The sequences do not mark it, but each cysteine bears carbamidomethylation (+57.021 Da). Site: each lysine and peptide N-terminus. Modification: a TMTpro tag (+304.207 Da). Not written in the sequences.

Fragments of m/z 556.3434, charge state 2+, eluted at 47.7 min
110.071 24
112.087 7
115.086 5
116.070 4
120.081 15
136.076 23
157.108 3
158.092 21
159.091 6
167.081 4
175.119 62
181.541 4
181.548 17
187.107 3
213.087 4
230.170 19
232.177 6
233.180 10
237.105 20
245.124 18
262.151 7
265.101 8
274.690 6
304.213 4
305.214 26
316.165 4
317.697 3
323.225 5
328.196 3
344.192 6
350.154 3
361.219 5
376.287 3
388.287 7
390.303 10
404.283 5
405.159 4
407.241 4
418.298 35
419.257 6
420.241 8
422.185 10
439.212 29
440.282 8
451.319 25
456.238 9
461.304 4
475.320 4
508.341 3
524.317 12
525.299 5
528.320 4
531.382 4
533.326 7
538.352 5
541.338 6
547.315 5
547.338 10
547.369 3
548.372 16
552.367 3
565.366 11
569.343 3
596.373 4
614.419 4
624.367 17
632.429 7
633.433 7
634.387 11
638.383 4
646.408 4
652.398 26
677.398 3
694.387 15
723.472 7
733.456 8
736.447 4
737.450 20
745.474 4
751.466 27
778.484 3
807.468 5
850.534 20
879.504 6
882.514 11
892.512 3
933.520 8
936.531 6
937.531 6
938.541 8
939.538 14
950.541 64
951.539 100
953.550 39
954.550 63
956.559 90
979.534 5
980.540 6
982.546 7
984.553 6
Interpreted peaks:
imm(R-NH3)	112.087
imm(F)	120.081
y1-H2O	157.108
y1-NH3	158.092
y1	175.119
y2-NH3	245.124
y2	262.151
intact tag	305.214
y3-NH3	344.192
y3	361.219
a1	390.303
b1	418.298
y5	547.315
parent-H2O++	547.338
b2	565.366
b3-H2O	634.387
b3	652.398
y6	694.387
a4	723.472
b4-H2O	733.456
b4	751.466
b5	850.534
First choice: LFSVVSR
Estimated probability: 0.98
Modified residues: only the fixed ones; Error: +0.1 ppm; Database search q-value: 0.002; Source protein: Transient receptor potential cation channel subfamily V member 2 (Trpv2, Q9WTR1); Organism: Mus musculus; Observed mass: 1110.672 Da; Residues the ladder does not order: none

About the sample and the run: Biological source: Mus musculus. Sample details: material: cerebellum; tmt mix: wild type and Fmr1 knockout. The proteins underwent trypsin digestion. MS/MS on Orbitrap Eclipse, fragmentation by HCD.